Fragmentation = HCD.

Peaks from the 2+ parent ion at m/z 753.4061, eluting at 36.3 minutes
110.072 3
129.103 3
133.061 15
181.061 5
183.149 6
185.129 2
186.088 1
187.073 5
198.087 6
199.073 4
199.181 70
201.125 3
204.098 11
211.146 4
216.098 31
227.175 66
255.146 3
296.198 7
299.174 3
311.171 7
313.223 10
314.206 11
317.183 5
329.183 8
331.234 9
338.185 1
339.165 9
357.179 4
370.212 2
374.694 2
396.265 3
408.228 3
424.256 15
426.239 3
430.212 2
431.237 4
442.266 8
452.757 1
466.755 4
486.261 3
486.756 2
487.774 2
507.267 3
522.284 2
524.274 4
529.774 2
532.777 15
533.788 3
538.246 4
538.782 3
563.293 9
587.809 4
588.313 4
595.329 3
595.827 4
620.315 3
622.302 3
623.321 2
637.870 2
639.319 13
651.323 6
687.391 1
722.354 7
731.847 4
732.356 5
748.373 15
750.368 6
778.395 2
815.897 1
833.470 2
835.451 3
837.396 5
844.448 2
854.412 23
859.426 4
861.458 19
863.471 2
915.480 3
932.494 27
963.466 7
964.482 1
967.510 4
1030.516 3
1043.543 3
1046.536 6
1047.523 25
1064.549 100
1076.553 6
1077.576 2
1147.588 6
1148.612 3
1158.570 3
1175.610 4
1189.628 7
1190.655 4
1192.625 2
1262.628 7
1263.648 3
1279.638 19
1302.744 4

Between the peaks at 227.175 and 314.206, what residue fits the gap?
Delta = 87.031; match: serine (S) (residue mass 87.032).

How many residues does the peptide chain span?
It has 14 residues.

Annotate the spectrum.
y1	133.061
y2	204.098
y3	317.183
y6	639.319
y8	854.412
y9	967.510
y10	1064.549
y10²⁺	532.777
y11	1192.625
y12	1279.638
b2	227.175
b3	314.206
b4	442.266
b11	1189.628
b11²⁺	595.329
b13²⁺	687.391
y2-H2O	186.088
y2-NH3	187.073
y3-H2O	299.174
y6-NH3	622.302
y8-NH3	837.396
y10-H2O	1046.536
y10-NH3	1047.523
y10-NH3²⁺	524.274
y11-H2O²⁺	587.809
y12-NH3	1262.628
b3-H2O	296.198
b4-H2O	424.256
b5-NH3	522.284
a2	199.181
internal-PI-CO	183.149
internal-LA	185.129
internal-SQ-H2O	198.087
internal-LS	201.125
internal-PI	211.146
internal-SQ	216.098
internal-LSQ-H2O	311.171
internal-LSQ	329.183
internal-GQLA	370.212
internal-PISQH	563.293
internal-PISQHG	620.315
imm(H)	110.072
y11-H2O²⁺ M+1	588.313
b11²⁺ M+1	595.827

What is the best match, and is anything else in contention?
1. LLSQPISQHGQLAN - 99%